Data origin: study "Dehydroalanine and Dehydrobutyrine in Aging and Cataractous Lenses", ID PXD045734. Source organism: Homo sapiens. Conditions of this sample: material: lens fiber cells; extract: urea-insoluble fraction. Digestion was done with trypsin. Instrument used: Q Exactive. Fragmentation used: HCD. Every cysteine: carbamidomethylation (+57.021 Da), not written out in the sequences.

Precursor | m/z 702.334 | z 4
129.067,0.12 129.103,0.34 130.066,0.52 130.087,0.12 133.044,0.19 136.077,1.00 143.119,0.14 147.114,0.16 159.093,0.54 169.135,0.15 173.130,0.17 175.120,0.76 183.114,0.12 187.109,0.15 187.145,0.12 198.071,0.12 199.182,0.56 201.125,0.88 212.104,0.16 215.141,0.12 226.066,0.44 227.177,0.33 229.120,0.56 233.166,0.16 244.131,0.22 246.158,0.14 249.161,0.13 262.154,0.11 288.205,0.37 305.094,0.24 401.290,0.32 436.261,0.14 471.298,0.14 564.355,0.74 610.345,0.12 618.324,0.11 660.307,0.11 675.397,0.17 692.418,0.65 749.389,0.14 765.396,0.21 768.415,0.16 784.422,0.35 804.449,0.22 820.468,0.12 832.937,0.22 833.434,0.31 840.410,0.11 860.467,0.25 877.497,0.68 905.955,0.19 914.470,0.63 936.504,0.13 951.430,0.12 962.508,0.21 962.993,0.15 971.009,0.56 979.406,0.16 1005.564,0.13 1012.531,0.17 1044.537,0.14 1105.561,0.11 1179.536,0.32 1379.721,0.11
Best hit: VESGCWM(ox)LYERPNYQGQQYLLR
Certainty: confident
Mods: oxidation on M7
Molecular formula: C124H184N34O37S2
Theoretical neutral mass: 2805.3003 Da
Share of listed intensity explained: 66%
Cleavages seen: 15 of 21
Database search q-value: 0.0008
Protein match: Gamma-crystallin C (CRYGC, P07315)
Residues: 38-59
Peak identities: imm(Y) (136.077), a2+ (201.125), y1+ (175.120), y4+ (564.355), y7+ (877.497), y5+ (692.418), y14++ (914.470), internal LL-CO (199.182), b2+ (229.120), y15++ (971.009), imm(W) (159.093), y2+ (288.205), internal LL (227.177), y3+ (401.290), y13++ M+1 (833.434), y7-NH3+ (860.467), internal SGC (305.094), y13++ (832.937), y15-NH3++ (962.508), y14-NH3++ (905.955), imm(C(cam)) (133.044), y5-NH3+ (675.397), y16-CH4SO++ (1012.531), y12++ (768.415), b8+ (979.406), internal PN (212.104), y16++ (1044.537), y8+ (1005.564), y6+ (820.468), y11+ (1379.721)